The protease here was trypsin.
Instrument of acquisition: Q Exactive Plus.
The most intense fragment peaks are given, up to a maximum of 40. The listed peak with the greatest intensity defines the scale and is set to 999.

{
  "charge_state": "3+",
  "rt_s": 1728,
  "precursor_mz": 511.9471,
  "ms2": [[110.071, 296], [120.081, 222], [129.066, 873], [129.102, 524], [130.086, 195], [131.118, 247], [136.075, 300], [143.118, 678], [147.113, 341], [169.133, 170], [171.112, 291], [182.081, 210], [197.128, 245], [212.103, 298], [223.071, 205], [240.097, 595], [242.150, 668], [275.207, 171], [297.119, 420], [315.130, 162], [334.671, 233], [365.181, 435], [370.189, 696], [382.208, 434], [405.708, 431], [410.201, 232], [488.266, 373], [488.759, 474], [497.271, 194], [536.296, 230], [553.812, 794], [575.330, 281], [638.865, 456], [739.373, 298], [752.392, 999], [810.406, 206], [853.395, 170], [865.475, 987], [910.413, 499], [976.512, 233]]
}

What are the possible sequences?
EQGILQLGEQYKK
Confidence in the match: very high

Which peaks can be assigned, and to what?
y1-H2O at 129.102, y1-NH3 at 130.086, Imm-Y at 136.075, internal GI-CO at 143.118, y1 at 147.113, internal GI at 171.112, b2-H2O at 240.097, internal LQ at 242.150, y2 at 275.207, b3-H2O at 297.119, b3 at 315.130, b4-H2O at 410.201, y8-H2O 2+ at 488.266, y8-NH3 2+ at 488.759, y8 2+ at 497.271, y9 2+ at 553.812, y11 2+ at 638.865, y6 at 752.392, y7 at 865.475, y8-NH3 at 976.512

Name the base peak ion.
At m/z 752.392: y6, corresponding to the last 6 residues (GEQYKK), charge 1+.